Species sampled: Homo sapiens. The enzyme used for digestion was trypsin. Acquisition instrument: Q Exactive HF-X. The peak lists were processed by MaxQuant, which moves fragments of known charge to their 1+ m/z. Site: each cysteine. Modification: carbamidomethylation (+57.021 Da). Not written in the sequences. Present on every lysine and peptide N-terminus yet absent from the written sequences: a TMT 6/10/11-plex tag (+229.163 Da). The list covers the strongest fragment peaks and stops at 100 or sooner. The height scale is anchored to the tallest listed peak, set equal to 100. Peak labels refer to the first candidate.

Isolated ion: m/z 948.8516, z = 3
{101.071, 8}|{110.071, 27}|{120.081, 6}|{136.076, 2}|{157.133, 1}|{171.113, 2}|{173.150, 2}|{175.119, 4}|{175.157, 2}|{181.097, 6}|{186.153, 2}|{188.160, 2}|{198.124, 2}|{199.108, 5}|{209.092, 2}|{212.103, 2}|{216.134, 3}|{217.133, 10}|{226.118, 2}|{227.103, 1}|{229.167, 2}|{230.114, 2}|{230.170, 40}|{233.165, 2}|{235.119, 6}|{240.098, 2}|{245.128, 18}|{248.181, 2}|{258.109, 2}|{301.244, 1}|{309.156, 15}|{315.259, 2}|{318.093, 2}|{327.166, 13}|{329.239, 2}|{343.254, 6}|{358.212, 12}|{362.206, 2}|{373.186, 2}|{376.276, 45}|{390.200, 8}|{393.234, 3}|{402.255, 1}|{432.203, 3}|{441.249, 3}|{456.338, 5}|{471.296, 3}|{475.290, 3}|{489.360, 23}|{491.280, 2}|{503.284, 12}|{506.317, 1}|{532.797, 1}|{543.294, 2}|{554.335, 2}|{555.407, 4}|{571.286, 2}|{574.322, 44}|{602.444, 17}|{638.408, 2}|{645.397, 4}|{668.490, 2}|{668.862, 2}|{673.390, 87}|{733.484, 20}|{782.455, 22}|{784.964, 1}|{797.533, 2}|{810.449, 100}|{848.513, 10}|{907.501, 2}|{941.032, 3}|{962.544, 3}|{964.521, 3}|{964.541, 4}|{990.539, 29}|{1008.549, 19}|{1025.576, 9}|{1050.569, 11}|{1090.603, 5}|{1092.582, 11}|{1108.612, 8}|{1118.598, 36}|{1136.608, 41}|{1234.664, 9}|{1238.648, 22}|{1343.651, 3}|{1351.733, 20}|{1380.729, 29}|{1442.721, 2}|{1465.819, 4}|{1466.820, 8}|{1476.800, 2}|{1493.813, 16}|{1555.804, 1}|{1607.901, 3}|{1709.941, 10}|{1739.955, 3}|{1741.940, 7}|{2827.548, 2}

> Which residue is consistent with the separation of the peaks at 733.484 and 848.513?
The gap is 115.029, which matches aspartate (D), residue mass 115.027.

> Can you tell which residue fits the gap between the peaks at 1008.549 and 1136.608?
The interval measures 128.059 and matches glutamine (Q), residue mass 128.059.

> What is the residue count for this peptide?
21 amino acid residues.

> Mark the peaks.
{"376.276": "y1", "489.360": "y2", "602.444": "y3", "733.484": "y4", "848.513": "y5", "1050.569": "y7", "1238.648": "y9", "1351.733": "y10", "390.200": "b1", "503.284": "b2", "574.322": "b3", "673.390": "b4", "810.449": "b5", "907.501": "b6", "1008.549": "b7", "1136.608": "b8", "1380.729": "b10", "1493.813": "b11", "990.539": "b7-H2O", "1118.598": "b8-H2O", "362.206": "a1", "475.290": "a2", "645.397": "a4", "782.455": "a5", "1108.612": "a8", "1465.819": "a11", "171.113": "internal AV", "181.097": "internal PT-H2O", "198.124": "internal QP-CO", "199.108": "internal PT", "212.103": "internal TQ-H2O", "217.133": "internal PF-CO", "226.118": "internal QP", "230.114": "internal TQ", "235.119": "internal HP", "245.128": "internal PF", "309.156": "internal PTQ-H2O", "318.093": "internal SDD", "327.166": "internal PTQ", "358.212": "internal PFI", "373.186": "internal QPF", "471.296": "internal PFIL", "571.286": "internal PTQPF", "101.071": "immonium Q", "110.071": "immonium H", "120.081": "immonium F", "230.170": "whole tag"}

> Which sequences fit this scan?
CIAVHPTQPFILTSSDDMLIK
Est. probability: 99%

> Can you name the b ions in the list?
b1, b2, b3, b4, b5, b6, b7, b8, b10 and b11.